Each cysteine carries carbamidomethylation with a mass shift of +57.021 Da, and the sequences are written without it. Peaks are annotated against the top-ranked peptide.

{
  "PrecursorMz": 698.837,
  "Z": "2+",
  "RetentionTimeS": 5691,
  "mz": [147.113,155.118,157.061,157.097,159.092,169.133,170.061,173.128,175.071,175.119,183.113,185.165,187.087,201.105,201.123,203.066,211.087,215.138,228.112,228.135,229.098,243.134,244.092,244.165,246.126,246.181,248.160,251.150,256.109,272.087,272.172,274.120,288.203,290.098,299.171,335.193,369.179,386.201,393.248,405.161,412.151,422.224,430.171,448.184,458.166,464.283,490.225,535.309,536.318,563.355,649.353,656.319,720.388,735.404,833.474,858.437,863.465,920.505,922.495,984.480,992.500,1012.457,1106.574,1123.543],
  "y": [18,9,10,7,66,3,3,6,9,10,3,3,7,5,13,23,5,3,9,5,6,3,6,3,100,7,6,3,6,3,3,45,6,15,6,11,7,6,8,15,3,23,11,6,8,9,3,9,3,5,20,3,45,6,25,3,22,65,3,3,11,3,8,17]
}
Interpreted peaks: y1 (147.11), y2 (246.18), y3 (393.25), y4 (464.28), y5 (563.36), y7 (735.40), y9 (863.47), y10 (992.50), y11 (1123.54), b2 (274.12), b3 (405.16), b2-H2O (256.11), a2 (246.13), internal AGD (244.09)
Suggested sequence: CLMEGAGDVAFVK (99%)
Calculated mass: 1395.6527 Da; Intensity explained: 35%; Backbone bonds with an ion: 9 of 12; Organism: Bos taurus; Residues whose order the peaks leave open: C1-L2, G5-A6, G7-D8
Likely co-fragmented peptide: SDSWSLANLSSTK, 2+, precursor 698.34. Ions: b2 (203.07), y2 (248.16), b3 (290.10), y3 (335.19), y4 (422.22), y5 (535.31), y6 (649.35), y7 (720.39), y8 (833.47), y9 (920.51)

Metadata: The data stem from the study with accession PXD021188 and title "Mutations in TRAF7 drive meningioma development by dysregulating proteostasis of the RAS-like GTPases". Organism of origin: Homo sapiens. Tryptic digests of meningeal cells; about 3 µg peptides on an Ultimate 3000 RSLCnano with in-house C18 column and 140 min gradient, coupled to a Q Exactive HF; data-dependent top-16 acquisition, positive mode, HCD. Recorded for this sample: material: primary meningeal cells; extract: tryptic digest, total proteome. Peptides were generated by digestion with trypsin. These spectra were measured on Q Exactive HF.